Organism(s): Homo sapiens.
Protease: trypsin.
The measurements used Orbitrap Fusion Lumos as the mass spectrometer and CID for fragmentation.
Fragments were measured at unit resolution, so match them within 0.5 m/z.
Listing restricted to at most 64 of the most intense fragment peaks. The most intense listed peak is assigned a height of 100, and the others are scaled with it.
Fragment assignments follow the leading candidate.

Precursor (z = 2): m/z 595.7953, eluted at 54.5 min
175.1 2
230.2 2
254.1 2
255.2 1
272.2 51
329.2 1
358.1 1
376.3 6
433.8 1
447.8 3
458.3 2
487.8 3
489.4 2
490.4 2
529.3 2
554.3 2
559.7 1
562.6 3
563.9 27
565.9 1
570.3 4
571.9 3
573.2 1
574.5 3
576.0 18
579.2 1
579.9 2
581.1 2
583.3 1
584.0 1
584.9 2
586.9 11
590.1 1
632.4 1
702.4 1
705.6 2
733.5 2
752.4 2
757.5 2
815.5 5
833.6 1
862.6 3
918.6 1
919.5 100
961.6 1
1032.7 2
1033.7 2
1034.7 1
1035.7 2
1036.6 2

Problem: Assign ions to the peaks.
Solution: y2 = 272.2 | y6 = 862.6 | b5 = 919.5 | precursor-H2O^2 = 586.9

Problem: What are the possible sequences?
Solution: (+229.16)-VEC(+57.02)WDPR
Confidence: 95%